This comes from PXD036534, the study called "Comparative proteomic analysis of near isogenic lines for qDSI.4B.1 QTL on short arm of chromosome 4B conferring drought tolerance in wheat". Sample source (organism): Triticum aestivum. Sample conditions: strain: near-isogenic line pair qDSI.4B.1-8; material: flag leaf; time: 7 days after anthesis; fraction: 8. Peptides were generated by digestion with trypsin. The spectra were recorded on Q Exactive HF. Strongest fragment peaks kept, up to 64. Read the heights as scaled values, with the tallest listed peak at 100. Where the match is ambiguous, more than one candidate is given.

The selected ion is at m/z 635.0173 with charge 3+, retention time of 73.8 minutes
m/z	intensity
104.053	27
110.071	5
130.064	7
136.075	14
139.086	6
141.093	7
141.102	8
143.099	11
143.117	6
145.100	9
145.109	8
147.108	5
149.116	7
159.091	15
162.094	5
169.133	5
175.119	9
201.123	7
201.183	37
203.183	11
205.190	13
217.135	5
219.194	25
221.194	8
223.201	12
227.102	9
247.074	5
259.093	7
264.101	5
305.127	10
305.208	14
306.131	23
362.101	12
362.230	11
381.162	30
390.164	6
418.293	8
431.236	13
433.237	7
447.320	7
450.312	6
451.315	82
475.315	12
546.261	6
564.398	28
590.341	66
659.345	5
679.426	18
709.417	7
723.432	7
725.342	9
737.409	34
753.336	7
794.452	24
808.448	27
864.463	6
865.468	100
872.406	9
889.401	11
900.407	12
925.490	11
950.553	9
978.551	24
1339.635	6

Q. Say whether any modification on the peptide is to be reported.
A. Yes. Reportable: an iTRAQ 8-plex tag on the N-terminus and an iTRAQ 8-plex tag on K12.

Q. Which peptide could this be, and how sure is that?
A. (+304.21)-GLDFAGLMDDIK(+304.21)
Confidence in the match: 99%

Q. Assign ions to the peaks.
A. imm M (104.053), int MD (247.074), cleaved tag (305.208), int MDD (362.101), b1 (362.230), a2 (447.320), y1 (451.315), b2 (475.315), y2 (564.398), b3 (590.341), y3 (679.426), a4 (709.417), b4 (737.409), y4 (794.452), b5 (808.448), b6 (865.468), y5 (925.490), a7 (950.553), b7 (978.551), b10 (1339.635)

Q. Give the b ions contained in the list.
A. b1, b2, b3, b4, b5, b6, b7 and b10.

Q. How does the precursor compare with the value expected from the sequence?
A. Theory gives m/z 635.0200; the error is then -4.3 ppm.